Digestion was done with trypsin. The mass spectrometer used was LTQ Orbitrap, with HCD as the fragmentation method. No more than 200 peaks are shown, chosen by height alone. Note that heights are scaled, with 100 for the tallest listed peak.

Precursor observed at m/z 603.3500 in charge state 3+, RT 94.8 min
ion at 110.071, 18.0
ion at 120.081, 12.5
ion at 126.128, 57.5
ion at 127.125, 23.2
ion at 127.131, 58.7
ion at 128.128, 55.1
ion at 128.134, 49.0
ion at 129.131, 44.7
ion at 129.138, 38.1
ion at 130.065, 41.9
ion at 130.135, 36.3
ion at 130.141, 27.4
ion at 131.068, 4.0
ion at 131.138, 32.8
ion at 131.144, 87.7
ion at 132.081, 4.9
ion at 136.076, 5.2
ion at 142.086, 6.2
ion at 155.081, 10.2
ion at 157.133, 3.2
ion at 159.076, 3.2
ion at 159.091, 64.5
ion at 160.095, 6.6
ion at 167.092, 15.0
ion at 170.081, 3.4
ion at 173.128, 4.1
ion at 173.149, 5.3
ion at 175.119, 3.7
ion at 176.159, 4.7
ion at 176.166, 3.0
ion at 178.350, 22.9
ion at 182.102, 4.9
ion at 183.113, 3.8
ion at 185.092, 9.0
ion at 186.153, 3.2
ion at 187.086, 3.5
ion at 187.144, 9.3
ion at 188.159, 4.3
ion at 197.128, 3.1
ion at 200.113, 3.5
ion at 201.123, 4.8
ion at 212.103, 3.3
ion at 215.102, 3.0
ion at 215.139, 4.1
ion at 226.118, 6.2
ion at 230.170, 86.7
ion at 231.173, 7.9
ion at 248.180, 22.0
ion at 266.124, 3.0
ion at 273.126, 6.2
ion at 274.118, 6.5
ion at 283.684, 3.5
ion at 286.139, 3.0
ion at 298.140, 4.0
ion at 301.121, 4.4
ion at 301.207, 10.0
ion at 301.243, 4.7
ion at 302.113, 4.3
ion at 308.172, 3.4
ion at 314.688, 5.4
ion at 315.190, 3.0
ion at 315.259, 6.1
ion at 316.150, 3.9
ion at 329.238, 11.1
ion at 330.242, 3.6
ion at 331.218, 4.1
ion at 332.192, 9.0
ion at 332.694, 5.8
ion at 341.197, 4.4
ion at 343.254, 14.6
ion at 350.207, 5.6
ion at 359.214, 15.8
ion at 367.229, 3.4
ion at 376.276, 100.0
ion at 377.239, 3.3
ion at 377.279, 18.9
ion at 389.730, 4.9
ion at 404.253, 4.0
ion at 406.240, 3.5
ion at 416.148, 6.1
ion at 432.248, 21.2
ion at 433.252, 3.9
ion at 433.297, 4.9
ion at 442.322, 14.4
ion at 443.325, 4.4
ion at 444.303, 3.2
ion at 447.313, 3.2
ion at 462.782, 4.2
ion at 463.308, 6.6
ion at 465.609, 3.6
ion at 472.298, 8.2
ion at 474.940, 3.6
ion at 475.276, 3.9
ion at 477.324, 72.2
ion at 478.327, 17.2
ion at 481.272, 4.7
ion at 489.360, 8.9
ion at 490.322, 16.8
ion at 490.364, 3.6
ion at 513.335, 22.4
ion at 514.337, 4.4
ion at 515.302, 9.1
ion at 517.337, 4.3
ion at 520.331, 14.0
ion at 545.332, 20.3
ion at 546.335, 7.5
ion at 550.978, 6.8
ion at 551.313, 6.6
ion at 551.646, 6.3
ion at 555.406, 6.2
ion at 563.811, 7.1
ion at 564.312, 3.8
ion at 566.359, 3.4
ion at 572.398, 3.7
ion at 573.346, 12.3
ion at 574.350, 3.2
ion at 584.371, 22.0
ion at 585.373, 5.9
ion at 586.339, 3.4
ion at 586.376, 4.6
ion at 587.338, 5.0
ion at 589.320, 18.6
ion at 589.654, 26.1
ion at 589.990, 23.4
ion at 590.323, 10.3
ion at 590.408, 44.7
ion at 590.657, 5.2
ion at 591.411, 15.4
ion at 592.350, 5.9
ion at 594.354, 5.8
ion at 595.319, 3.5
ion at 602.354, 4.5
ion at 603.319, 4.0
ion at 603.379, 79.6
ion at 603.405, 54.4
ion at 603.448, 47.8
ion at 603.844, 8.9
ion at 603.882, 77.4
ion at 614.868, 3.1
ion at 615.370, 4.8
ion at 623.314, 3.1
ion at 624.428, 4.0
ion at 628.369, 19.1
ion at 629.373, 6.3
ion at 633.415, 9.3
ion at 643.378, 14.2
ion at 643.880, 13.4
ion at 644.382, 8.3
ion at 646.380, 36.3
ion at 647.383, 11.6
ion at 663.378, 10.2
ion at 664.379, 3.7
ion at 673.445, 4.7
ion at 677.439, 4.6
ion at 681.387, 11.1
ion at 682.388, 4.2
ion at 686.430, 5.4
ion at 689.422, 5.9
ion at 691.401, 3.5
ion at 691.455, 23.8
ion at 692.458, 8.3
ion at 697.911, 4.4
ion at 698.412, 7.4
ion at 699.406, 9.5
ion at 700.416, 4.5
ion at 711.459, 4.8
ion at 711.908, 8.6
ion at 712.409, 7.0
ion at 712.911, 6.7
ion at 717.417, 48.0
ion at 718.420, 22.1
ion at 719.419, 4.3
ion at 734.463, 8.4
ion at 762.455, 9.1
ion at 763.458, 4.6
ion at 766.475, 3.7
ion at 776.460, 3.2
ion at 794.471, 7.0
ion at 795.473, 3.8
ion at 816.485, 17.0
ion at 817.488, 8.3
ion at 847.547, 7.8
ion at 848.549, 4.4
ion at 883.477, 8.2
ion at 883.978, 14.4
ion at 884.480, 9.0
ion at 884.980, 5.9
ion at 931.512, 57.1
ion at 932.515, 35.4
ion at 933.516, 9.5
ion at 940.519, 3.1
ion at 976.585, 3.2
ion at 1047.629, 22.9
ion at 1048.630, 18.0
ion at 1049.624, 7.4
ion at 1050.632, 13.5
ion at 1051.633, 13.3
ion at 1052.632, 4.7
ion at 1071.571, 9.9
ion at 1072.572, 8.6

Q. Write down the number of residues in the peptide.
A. Residues: 12.

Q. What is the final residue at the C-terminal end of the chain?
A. K (lysine).

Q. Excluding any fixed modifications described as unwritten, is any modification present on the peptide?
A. Yes, the peptide bears a TMT 6/10/11-plex tag on the N-terminus and a TMT 6/10/11-plex tag on K12.

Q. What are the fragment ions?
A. 126.128 is reporter ion, 127.125 is reporter ion, 127.131 is reporter ion, 128.128 is reporter ion, 128.134 is reporter ion, 129.131 is reporter ion, 129.138 is reporter ion, 130.135 is reporter ion, 130.141 is reporter ion, 131.138 is reporter ion, 131.144 is reporter ion, 159.091 is imm(W), 160.095 is imm(W) iso1, 187.144 is int(LT-CO), 197.128 is int(LT-H2O), 215.102 is int(VD), 215.139 is int(LT), 230.170 is whole tag, 231.173 is whole tag iso1, 274.118 is int(DW-CO), 286.139 is int(AVD), 301.207 is b1, 302.113 is int(DW), 376.276 is y1, 377.279 is y1 iso1, 404.253 is a2, 432.248 is b2, 433.252 is b2 iso1, 477.324 is y2, 478.327 is y2 iso1, 517.337 is a3, 545.332 is b3, 546.335 is b3 iso1, 572.398 is y3-H2O, 590.408 is y3, 591.411 is y3 iso1, 628.369 is b4-H2O, 629.373 is b4-H2O iso1, 646.380 is b4, 647.383 is b4 iso1, 673.445 is y4-H2O, 689.422 is a5, 691.455 is y4, 692.458 is y4 iso1, 699.406 is b5-H2O, 700.416 is b5-H2O iso1, 717.417 is b5, 718.420 is b5 iso1, 719.419 is b5 iso2, 816.485 is b6, 817.488 is b6 iso1, 931.512 is b7, 932.515 is b7 iso1, 933.516 is b7 iso2

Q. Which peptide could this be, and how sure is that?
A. [TMT6plex]-AMLTAVDWTLTK[TMT6plex] (confidence 99%)

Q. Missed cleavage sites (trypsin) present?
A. Zero.

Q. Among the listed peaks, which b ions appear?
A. b1, b2, b3, b4, b5, b6 and b7.